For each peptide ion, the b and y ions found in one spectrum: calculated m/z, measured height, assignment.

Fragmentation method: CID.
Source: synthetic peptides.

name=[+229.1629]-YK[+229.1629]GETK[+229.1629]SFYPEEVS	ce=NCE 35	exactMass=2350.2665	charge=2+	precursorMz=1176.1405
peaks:
560.256,4 y5;
723.320,3 y6;
741.450,9 b7++;
750.491,5 b2;
772.888,2 y11++;
801.398,21 y12++;
807.513,2 b3;
814.984,38 b8++;
870.388,1 y7;
896.516,93 b9++;
936.555,11 b4;
945.042,3 b10++;
980.027,2 y13++;
1009.564,38 b11++;
1037.603,4 b5;
1074.085,100 b12++;
1123.619,74 b13++;
1314.678,1 y9;
1394.861,4 b6;
1415.726,4 y10;
1481.893,2 b7;
1601.790,4 y12;
1628.962,5 b8;
1792.025,9 b9
END

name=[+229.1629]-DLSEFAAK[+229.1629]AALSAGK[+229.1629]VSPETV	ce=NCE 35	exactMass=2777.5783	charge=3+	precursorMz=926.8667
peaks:
345.197,10 b1;
445.229,6 y4;
458.281,6 b2;
532.261,4 y5;
545.313,6 b3;
660.882,32 b8++;
674.356,17 b4;
696.400,63 b9++;
731.919,100 b10++;
788.461,44 b11++;
821.424,11 b5;
831.977,27 b12++;
867.496,11 b13++;
892.461,14 b6;
896.006,8 b14++;
908.551,3 y14++;
944.069,10 y15++;
963.498,10 b7;
979.588,8 y16++;
988.588,6 y7;
1045.609,38 y8;
1053.122,11 y17++;
1074.635,20 b15++;
1116.646,18 y9;
1117.643,14 y18++;
1124.169,21 b16++;
1161.159,8 y19++;
1167.685,52 b17++;
1203.678,41 y10;
1217.702,18 y20++;
1280.733,3 b19++;
1316.762,17 y11;
1320.756,3 b8;
1387.799,13 y12;
1391.793,3 b9;
1458.837,8 y13;
1462.831,3 b10;
1575.915,3 b11
END

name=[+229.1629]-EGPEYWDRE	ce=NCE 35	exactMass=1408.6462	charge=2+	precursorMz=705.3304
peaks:
303.138,2 y4++;
304.162,49 y2;
359.213,32 b1;
384.669,2 y5++;
416.234,15 b2;
419.188,4 y3;
497.717,2 y7++;
513.287,7 b3;
526.228,2 y8++;
605.268,12 y4;
631.804,92 b8++;
642.330,70 b4;
768.331,49 y5;
805.393,52 b5;
897.374,3 y6;
991.472,23 b6;
994.427,17 y7;
1051.448,57 y8;
1106.499,100 b7
END

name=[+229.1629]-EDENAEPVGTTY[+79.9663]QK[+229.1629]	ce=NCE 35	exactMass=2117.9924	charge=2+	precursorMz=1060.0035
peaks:
359.213,3 b1;
376.276,4 y1;
474.240,18 b2;
504.334,3 y2;
603.282,8 b3;
717.325,11 b4;
747.364,4 y3;
788.362,21 b5;
848.412,6 y4;
917.405,100 b6;
949.459,4 y5;
1006.481,22 y6;
1014.458,4 b7;
1105.549,3 y7;
1113.526,27 b8;
1170.548,4 b9;
1202.602,65 y8;
1271.595,3 b10;
1331.645,1 y9;
1402.682,5 y10;
1516.725,6 y11;
1615.673,1 b12;
1645.767,4 y12;
1743.731,4 b13;
1760.794,2 y13
END

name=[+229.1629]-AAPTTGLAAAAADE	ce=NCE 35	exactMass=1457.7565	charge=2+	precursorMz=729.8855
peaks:
263.087,11 y2;
301.207,11 b1;
334.124,11 y3;
372.244,28 b2;
405.162,44 y4;
476.199,28 y5;
547.236,33 y6;
570.345,11 b4;
618.273,22 y7;
671.393,11 b5;
788.378,6 y9;
841.498,33 b7;
889.426,6 y10;
912.535,56 b8;
983.572,78 b9;
1054.609,100 b10;
1087.527,22 y12;
1125.646,28 b11;
1158.564,6 y13
END

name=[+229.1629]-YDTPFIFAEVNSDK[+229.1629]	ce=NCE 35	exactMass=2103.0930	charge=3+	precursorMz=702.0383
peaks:
376.276,34 y1;
396.227,6 y5++;
460.748,7 y6++;
491.303,63 y2;
496.267,3 y7++;
508.260,6 b2;
569.801,7 y8++;
578.335,51 y3;
609.308,10 b3;
626.343,6 y9++;
692.378,87 y4;
791.446,29 y5;
798.927,16 y12++;
853.429,16 b5;
856.441,9 y13++;
920.489,13 y6;
966.513,100 b6;
991.526,4 y7;
1113.582,25 b7;
1138.594,3 y8;
1184.619,9 b8;
1313.661,9 b9;
1412.730,1 b10
END

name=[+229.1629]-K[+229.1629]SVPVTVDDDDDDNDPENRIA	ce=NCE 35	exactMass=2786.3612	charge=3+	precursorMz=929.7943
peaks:
337.734,3 b2++;
359.240,1 y3;
387.268,12 b3++;
435.794,1 b4++;
473.283,10 y4;
485.328,7 b5++;
522.241,2 y9++;
535.852,12 b6++;
585.387,7 b7++;
587.428,6 b1;
602.326,1 y5;
637.268,1 y11++;
642.900,28 b8++;
674.460,6 b2;
699.378,83 y6;
700.414,45 b9++;
752.295,7 y13++;
757.927,15 b10++;
773.529,19 b3;
809.809,1 y14++;
814.405,5 y7;
815.440,23 b11++;
859.343,3 y15++;
870.581,2 b4;
872.954,21 b12++;
909.867,2 y16++;
930.467,1 b13++;
969.650,6 b5;
987.489,7 b14++;
1007.927,4 y18++;
1043.475,8 y9;
1045.002,100 b15++;
1057.461,1 y19++;
1070.697,4 b6;
1093.529,1 b16++;
1158.050,3 b17++;
1158.502,13 y10;
1169.766,3 b7;
1215.071,2 b18++;
1273.529,7 y11;
1284.793,3 b8;
1388.556,5 y12;
1399.820,1 b9;
1503.583,5 y13;
1618.610,4 y14;
1629.874,1 b11;
1717.678,1 y15;
1818.726,2 y16
END

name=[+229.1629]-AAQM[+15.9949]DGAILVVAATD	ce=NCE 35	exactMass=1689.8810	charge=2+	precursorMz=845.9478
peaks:
301.207,9 b1;
377.167,18 y4;
476.235,27 y5;
575.304,9 y6;
647.338,9 b4;
688.388,27 y7;
762.365,9 b5;
801.472,82 y8;
819.387,18 b6;
890.424,36 b7;
1003.508,55 b8;
1116.592,45 b9;
1215.661,100 b10;
1314.729,91 b11;
1385.766,27 b12
END

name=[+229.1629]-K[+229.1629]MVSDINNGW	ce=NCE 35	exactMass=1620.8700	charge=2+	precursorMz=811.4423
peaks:
376.162,1 y3;
490.204,3 y4;
510.302,85 b5++;
566.844,16 b6++;
587.428,9 b1;
603.289,4 y5;
623.865,29 b7++;
680.887,74 b8++;
709.397,100 b9++;
718.469,23 b2;
817.537,7 b3;
904.569,5 b4;
1019.596,27 b5;
1035.456,2 y9;
1132.680,15 b6;
1246.723,8 b7
END

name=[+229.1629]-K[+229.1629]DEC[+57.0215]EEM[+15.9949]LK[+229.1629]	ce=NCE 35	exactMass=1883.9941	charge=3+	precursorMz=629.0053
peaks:
294.218,4 b1++;
351.731,100 b2++;
376.276,31 y1;
416.252,37 b3++;
447.744,2 y5++;
489.360,28 y2;
496.268,18 b4++;
527.759,2 y6++;
560.789,75 b5++;
587.428,5 b1;
592.280,6 y7++;
636.395,7 y3;
698.828,29 b7++;
702.455,10 b2;
755.370,16 b8++;
765.438,13 y4;
831.498,19 b3;
894.480,3 y5;
991.528,5 b4;
1054.511,5 y6;
1120.571,9 b5;
1183.554,11 y7;
1249.614,2 b6
END

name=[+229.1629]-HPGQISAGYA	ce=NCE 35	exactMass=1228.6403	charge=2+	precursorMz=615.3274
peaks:
253.118,3 y2;
310.140,1 y3;
367.229,19 b1;
381.177,9 y4;
425.243,7 b6++;
460.761,9 b7++;
468.209,3 y5;
489.272,100 b8++;
521.303,2 b3;
570.804,49 b9++;
581.293,2 y6;
649.362,6 b4;
762.446,15 b5;
849.478,5 b6;
863.426,13 y9;
920.515,3 b7;
977.537,7 b8
END

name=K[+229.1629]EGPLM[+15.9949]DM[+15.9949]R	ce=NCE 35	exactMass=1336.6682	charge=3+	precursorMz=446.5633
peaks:
175.119,6 y1;
244.158,8 b2++;
272.668,3 b3++;
292.612,8 y4++;
321.195,10 b4++;
322.154,20 y2;
349.154,2 y5++;
377.737,28 b5++;
397.680,53 y6++;
426.191,100 y7++;
437.181,30 y3;
451.254,7 b6++;
487.308,64 b2;
490.712,3 y8++;
508.768,13 b7++;
544.329,45 b3;
582.286,8 b8++;
584.217,66 y4;
697.301,12 y5;
754.466,3 b5;
794.354,3 y6;
851.375,2 y7
END

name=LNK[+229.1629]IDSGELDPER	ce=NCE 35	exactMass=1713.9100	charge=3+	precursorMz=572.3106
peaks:
175.119,9 y1;
201.111,3 y3++;
228.134,15 b2;
293.200,49 b3++;
304.162,1 y2;
315.166,1 y5++;
349.742,13 b4++;
379.688,3 y6++;
401.214,100 y3;
407.255,56 b5++;
408.198,16 y7++;
450.771,16 b6++;
451.714,20 y8++;
479.282,21 b7++;
509.228,15 y9++;
516.241,48 y4;
543.803,25 b8++;
565.770,4 y10++;
585.392,41 b3;
600.345,31 b9++;
629.325,52 y5;
657.859,88 b10++;
698.476,12 b4;
706.385,4 b11++;
744.399,31 y11++;
758.368,15 y6;
770.906,4 b12++;
801.420,5 y12++;
813.503,45 b5;
815.389,45 y7;
900.535,3 b6;
902.421,37 y8;
957.557,1 b7;
1017.448,25 y9;
1086.599,1 b8
END

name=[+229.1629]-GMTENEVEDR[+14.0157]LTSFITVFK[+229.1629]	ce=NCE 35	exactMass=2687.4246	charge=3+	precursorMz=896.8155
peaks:
287.192,3 b1;
376.276,14 y1;
418.232,5 b2;
492.310,1 y6++;
519.280,4 b3;
523.344,31 y2;
586.350,2 y8++;
622.413,14 y3;
642.892,2 y9++;
648.322,16 b4;
702.835,9 b10++;
723.460,32 y4;
727.950,100 y10++;
759.377,6 b11++;
762.365,14 b5;
785.464,61 y11++;
809.901,5 b12++;
836.544,20 y5;
849.985,6 y12++;
853.417,15 b13++;
891.408,2 b6;
899.519,1 y13++;
926.951,15 b14++;
964.041,3 y14++;
983.613,25 y6;
990.476,16 b7;
1021.062,19 y15++;
1034.017,7 b16++;
1070.645,13 y7;
1083.551,12 b17++;
1085.583,7 y16++;
1119.519,30 b8;
1136.107,6 y17++;
1157.085,17 b18++;
1171.692,11 y8;
1201.627,6 y18++;
1234.546,42 b9;
1284.776,9 y9;
1454.893,2 y10
END